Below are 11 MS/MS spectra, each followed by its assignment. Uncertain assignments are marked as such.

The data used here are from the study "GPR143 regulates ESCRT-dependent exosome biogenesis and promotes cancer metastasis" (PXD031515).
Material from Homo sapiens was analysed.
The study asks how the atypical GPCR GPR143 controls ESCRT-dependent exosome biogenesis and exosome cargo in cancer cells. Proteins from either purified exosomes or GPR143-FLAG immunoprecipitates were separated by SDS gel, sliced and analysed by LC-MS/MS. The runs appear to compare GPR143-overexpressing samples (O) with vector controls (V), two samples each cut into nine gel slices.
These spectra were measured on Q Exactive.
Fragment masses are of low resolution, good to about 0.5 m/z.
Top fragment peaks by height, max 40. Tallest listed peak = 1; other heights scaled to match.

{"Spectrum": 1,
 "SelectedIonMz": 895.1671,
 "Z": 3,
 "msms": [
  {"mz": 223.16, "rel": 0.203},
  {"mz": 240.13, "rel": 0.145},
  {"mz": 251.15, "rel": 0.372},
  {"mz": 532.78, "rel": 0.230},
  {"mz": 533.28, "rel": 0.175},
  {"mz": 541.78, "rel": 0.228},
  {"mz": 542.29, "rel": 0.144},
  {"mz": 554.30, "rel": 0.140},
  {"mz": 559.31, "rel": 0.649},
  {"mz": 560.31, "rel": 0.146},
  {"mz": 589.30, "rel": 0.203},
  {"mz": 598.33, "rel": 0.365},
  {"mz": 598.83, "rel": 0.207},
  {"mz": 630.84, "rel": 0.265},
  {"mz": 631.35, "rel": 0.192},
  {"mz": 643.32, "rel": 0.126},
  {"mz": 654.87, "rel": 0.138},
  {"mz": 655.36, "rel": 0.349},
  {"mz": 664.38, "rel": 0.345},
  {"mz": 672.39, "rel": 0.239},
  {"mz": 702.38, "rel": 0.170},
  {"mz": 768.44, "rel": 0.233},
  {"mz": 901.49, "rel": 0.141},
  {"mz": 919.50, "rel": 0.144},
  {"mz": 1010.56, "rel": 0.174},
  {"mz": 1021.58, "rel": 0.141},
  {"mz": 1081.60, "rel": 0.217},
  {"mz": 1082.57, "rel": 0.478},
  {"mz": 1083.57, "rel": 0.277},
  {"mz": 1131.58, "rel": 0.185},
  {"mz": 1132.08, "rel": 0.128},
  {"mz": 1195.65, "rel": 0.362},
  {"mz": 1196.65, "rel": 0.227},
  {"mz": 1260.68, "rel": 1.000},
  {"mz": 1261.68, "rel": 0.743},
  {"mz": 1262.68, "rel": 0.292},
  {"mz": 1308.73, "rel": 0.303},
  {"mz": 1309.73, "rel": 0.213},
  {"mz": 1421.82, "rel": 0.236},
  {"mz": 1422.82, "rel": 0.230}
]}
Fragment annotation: none made
Possible sequences: no peptide assigned

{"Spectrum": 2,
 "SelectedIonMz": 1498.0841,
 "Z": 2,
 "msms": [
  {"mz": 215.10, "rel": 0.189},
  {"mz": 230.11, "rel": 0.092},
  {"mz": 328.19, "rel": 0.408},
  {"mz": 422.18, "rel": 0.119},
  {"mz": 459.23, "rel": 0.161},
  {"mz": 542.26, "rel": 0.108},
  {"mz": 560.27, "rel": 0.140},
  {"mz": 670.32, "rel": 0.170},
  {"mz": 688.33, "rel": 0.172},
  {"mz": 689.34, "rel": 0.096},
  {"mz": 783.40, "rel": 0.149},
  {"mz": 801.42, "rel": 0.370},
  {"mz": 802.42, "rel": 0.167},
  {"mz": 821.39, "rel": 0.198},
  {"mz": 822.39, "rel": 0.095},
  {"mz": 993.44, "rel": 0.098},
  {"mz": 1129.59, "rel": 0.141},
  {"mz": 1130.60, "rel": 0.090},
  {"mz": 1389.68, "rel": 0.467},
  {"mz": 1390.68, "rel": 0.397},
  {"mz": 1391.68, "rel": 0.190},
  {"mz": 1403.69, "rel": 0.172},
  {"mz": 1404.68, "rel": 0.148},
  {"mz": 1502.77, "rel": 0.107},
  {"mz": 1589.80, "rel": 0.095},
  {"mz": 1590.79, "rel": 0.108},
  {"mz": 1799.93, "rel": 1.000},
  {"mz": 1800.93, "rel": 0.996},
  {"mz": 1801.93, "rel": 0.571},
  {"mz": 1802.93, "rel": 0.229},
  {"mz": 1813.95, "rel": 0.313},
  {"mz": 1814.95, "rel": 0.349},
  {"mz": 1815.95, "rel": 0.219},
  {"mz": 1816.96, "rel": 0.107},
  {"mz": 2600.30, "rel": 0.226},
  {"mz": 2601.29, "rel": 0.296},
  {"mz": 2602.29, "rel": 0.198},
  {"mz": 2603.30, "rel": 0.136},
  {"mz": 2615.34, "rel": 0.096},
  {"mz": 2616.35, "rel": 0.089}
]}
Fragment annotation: none made
Possible sequences: none found

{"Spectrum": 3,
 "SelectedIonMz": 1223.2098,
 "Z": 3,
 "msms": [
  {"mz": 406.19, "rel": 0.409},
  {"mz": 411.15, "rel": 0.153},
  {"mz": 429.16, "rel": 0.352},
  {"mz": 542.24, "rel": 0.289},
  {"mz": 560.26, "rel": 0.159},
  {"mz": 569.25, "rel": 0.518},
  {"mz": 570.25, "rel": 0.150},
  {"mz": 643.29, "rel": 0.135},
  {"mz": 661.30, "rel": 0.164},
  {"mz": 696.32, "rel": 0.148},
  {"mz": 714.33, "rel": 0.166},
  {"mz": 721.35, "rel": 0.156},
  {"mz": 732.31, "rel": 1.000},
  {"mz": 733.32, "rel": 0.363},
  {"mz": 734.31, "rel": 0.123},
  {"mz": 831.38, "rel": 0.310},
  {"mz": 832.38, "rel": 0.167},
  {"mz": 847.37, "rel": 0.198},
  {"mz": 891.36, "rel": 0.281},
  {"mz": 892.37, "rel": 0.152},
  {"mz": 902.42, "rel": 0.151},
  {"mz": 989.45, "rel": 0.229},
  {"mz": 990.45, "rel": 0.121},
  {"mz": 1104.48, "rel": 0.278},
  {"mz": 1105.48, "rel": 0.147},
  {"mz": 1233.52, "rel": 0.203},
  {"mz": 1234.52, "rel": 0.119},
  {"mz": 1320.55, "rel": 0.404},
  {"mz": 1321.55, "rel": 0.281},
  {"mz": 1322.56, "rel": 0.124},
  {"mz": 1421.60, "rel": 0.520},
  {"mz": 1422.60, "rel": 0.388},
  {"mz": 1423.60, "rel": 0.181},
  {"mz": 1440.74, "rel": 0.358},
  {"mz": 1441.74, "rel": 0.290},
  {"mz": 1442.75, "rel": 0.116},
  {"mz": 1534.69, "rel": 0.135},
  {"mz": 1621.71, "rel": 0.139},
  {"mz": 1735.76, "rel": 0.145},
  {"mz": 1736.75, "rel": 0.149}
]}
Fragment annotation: none made
Possible sequences: no reliable match

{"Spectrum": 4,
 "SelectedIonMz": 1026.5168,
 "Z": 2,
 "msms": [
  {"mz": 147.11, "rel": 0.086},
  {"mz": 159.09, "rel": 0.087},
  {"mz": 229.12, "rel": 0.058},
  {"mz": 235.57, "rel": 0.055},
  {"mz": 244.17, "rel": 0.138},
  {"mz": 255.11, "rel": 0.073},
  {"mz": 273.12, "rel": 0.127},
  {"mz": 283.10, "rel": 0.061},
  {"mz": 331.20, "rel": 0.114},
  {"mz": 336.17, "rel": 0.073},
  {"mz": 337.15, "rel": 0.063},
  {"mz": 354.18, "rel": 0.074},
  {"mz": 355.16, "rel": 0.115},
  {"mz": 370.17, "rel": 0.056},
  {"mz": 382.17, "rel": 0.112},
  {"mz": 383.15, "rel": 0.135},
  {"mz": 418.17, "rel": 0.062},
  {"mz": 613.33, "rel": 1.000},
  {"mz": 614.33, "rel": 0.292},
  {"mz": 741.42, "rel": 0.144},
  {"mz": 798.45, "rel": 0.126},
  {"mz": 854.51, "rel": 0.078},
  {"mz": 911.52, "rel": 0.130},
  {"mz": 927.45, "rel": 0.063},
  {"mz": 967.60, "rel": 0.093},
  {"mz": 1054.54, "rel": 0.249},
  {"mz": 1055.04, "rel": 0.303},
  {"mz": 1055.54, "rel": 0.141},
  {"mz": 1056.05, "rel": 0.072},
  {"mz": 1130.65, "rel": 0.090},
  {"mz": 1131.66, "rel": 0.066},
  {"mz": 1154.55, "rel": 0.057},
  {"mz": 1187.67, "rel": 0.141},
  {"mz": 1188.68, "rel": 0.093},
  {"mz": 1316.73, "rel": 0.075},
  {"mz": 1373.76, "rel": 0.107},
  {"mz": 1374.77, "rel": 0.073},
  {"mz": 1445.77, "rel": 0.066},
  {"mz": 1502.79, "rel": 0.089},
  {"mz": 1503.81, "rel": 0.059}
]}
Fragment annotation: none made
Possible sequences: no confident match

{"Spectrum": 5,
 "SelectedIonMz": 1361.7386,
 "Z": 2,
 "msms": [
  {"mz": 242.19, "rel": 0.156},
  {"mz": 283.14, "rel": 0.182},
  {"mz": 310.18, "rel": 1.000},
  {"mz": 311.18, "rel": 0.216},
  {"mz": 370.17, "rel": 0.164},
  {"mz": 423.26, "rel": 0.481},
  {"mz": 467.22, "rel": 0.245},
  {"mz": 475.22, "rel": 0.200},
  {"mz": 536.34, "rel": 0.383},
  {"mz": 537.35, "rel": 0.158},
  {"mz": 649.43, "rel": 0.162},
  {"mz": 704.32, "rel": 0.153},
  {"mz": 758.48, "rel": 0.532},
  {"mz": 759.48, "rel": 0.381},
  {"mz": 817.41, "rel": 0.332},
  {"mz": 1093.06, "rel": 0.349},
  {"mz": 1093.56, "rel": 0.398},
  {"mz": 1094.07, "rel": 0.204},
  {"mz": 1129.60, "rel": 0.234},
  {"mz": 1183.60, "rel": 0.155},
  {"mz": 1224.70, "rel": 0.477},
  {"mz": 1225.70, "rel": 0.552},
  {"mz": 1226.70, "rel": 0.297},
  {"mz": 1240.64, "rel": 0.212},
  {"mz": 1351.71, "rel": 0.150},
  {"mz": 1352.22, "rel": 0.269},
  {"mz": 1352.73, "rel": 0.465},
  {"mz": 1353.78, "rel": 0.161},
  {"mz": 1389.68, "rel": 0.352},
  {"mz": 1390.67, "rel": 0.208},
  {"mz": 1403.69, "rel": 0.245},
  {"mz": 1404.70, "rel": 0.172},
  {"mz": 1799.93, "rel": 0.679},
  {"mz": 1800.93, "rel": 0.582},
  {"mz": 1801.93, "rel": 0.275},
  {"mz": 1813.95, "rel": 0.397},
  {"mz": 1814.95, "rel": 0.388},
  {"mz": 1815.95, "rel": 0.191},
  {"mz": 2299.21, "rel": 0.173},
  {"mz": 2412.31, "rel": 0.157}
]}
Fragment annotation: none made
Possible sequences: not identified

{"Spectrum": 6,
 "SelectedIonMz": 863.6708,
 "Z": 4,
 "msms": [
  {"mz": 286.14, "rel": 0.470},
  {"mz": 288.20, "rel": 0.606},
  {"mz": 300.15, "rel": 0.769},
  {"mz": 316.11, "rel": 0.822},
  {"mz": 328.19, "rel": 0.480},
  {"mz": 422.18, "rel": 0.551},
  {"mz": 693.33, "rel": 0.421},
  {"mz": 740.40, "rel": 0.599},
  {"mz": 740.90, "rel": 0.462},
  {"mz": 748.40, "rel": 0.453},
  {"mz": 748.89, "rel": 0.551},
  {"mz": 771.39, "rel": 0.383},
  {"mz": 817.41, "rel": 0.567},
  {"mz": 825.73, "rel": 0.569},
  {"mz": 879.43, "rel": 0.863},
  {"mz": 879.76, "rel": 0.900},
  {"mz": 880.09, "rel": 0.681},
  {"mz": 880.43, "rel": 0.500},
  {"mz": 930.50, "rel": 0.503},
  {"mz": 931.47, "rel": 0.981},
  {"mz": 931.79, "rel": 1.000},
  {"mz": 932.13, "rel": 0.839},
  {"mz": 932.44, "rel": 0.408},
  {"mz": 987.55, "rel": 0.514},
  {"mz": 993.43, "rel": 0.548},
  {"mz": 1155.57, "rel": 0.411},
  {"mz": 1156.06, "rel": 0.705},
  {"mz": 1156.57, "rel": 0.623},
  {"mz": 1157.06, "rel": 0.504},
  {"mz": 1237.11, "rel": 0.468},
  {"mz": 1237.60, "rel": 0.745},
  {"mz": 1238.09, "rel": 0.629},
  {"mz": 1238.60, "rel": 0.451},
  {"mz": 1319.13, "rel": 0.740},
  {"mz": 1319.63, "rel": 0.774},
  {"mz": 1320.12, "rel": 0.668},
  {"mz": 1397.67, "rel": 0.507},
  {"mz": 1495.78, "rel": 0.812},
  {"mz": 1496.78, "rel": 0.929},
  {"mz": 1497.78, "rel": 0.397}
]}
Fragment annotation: none made
Possible sequences: no confident match

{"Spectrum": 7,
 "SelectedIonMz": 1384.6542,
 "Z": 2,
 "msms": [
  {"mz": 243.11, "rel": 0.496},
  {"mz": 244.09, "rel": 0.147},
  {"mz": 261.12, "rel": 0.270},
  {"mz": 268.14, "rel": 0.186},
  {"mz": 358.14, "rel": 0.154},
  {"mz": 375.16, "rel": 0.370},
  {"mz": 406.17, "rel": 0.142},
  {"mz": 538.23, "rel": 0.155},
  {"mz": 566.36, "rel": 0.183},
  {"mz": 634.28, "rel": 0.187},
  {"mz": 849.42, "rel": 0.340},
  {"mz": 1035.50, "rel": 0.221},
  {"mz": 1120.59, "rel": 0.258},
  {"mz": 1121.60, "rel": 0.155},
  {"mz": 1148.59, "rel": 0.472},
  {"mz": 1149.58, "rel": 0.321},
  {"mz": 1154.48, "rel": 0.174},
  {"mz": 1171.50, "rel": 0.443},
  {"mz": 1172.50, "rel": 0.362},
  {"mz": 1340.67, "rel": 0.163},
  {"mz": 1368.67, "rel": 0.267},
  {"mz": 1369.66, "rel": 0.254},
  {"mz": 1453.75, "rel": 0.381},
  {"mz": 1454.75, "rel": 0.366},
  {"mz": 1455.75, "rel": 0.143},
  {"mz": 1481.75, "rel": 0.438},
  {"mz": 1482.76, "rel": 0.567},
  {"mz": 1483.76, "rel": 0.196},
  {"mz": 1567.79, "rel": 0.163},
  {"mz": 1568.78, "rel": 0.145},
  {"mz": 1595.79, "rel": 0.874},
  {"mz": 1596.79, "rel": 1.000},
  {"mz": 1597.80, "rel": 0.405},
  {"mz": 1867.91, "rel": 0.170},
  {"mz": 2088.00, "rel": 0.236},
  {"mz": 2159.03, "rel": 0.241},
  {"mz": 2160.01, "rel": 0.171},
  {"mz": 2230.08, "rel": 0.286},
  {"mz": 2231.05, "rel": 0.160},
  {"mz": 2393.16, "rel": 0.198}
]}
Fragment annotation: none made
Possible sequences: not identified

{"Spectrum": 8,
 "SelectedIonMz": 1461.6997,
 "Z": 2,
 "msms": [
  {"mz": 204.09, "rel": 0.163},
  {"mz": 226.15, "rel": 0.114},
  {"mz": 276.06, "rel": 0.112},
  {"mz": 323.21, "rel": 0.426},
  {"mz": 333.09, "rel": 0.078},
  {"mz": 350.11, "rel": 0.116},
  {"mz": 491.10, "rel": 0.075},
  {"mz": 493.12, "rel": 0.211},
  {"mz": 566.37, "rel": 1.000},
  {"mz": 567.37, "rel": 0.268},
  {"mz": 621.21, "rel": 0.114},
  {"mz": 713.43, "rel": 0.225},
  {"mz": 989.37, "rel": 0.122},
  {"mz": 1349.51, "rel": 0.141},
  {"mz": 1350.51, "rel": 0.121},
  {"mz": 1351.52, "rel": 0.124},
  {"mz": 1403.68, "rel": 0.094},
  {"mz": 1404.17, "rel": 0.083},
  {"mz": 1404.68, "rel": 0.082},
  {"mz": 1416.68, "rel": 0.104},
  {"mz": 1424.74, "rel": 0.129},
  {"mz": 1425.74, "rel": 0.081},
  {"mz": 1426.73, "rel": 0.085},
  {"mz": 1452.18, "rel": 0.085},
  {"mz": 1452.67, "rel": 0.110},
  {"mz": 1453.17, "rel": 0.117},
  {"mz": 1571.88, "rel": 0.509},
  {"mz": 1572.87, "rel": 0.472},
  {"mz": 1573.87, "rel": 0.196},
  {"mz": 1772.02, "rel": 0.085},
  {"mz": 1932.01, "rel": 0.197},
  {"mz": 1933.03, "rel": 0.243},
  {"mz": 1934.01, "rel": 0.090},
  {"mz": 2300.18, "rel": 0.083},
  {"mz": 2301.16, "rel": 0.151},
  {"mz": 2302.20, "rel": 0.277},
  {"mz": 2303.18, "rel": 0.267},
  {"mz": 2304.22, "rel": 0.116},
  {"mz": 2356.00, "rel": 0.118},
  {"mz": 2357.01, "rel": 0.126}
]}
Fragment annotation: none made
Possible sequences: unknown

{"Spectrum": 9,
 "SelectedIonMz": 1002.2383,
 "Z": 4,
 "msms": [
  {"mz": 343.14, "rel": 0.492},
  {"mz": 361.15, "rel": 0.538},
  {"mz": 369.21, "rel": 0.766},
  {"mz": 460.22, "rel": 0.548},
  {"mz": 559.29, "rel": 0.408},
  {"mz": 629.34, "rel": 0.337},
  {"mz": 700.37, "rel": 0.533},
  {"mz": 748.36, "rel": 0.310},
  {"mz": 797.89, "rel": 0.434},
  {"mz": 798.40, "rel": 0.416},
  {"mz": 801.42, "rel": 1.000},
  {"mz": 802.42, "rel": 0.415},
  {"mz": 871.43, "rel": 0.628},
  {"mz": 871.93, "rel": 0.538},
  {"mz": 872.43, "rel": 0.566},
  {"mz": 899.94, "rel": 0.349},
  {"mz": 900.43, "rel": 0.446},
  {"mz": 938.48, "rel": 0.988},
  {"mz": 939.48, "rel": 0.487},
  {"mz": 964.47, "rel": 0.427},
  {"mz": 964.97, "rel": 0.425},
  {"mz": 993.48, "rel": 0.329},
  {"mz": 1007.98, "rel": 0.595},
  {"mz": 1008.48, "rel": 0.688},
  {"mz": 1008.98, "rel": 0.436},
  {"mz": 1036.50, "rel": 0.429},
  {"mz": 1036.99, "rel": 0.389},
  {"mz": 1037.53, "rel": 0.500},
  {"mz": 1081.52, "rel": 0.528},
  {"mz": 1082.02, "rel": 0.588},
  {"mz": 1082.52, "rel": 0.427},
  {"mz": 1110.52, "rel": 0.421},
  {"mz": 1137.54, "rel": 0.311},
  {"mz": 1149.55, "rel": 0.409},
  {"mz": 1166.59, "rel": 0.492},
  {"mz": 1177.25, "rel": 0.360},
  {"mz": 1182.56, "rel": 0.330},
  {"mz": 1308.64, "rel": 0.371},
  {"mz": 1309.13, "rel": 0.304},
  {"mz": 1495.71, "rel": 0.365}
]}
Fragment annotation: none made
Possible sequences: no reliable match

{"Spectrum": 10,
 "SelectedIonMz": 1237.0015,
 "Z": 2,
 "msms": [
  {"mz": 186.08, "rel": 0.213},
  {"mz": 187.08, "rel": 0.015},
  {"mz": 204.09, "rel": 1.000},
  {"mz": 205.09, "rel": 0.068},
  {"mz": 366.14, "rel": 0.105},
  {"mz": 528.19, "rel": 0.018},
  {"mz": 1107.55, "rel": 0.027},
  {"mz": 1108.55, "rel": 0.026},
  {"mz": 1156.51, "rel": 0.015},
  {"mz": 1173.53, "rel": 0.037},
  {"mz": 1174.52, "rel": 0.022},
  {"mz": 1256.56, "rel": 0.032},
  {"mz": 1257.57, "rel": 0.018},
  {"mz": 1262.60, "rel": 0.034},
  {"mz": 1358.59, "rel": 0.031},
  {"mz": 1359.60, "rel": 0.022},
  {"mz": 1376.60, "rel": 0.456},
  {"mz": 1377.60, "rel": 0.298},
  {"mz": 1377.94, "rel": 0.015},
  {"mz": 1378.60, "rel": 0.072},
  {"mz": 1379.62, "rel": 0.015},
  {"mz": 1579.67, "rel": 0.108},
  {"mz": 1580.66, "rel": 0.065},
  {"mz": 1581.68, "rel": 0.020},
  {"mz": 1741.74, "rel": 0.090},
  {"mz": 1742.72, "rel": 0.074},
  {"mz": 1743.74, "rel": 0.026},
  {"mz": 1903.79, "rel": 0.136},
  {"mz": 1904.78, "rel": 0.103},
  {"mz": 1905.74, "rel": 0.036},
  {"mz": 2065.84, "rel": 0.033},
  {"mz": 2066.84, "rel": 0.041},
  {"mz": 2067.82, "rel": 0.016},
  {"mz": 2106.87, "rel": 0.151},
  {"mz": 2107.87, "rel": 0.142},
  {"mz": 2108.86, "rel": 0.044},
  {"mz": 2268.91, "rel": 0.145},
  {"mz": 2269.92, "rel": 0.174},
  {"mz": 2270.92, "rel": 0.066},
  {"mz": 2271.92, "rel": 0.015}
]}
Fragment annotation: none made
Possible sequences: unidentified

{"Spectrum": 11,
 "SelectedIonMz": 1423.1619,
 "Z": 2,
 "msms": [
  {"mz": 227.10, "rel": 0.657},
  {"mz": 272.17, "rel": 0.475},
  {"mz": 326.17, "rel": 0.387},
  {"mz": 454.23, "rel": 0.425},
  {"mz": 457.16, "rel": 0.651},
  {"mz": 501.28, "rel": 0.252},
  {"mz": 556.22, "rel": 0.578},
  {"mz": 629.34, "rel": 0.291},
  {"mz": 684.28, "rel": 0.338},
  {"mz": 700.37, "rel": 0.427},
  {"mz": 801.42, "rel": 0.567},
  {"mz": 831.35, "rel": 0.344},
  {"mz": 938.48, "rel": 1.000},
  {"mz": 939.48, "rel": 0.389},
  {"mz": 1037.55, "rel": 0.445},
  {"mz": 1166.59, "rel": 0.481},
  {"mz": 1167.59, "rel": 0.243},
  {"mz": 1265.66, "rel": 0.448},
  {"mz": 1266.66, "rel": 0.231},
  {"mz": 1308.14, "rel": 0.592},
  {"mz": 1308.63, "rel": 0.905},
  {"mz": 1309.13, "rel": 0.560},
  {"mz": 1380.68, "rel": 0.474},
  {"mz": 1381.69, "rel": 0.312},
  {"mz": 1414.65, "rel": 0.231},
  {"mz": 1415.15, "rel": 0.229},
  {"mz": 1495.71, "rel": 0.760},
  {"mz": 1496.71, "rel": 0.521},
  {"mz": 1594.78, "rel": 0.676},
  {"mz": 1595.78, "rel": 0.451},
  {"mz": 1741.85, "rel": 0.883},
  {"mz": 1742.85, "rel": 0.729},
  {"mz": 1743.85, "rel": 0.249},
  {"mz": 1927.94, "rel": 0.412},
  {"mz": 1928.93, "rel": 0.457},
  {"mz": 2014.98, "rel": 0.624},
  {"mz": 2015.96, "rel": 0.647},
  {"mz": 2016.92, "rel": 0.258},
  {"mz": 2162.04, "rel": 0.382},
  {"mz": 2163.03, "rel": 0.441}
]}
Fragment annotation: none made
Possible sequences: no reliable match